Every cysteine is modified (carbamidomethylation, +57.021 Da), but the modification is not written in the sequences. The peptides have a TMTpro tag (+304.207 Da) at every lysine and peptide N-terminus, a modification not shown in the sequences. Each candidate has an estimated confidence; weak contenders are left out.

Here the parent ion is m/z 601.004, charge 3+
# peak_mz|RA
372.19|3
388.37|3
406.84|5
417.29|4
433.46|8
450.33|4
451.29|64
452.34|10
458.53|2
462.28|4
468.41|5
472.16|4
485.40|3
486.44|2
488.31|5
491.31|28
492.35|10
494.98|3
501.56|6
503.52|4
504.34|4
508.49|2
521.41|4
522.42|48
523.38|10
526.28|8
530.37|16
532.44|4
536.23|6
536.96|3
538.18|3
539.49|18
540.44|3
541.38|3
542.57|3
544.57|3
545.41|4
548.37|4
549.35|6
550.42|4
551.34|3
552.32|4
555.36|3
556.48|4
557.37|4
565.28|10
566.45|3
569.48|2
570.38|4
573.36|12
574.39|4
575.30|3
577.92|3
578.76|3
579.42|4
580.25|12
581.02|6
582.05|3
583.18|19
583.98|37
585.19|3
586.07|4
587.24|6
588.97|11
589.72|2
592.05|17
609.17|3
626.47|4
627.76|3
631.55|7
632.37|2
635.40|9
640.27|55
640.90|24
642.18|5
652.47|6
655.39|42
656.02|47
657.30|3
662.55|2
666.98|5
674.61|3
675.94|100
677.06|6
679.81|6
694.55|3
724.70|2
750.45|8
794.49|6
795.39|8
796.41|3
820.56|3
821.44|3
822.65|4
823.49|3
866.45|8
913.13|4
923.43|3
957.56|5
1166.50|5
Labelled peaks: 451.29 [y1], 522.42 [y2], 635.40 [y3], 750.45 [y4], 795.39 [b4], 866.45 [b5], 923.43 [b6], 1166.50 [b8], 583.98 [b8++], 640.27 [b9++], 523.38 [y2 M+1], 796.41 [b4 M+1]
Best match: FDDIAGQDLAK
P(correct): 99%
Modifications: only the fixed ones | Formula: C68[13C]14H131N15[15N]4O25 | Calculated mass: 1799.9915 Da | Bonds covered: 7 of 10 | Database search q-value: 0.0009 | Protein match: Spastin (SPAST, Q9UBP0) | Organism: Homo sapiens | Stretches of unproven order: F1-I4

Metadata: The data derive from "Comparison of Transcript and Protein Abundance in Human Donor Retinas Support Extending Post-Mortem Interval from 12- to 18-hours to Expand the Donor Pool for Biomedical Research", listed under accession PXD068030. This one is from Homo sapiens. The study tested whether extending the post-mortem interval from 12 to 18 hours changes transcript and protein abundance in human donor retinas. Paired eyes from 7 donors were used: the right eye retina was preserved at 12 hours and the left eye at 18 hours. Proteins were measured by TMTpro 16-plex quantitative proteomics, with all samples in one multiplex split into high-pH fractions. Protease for the digest: trypsin. Setup: Orbitrap Eclipse, CID. Fragment m/z values are accurate only to about 0.5.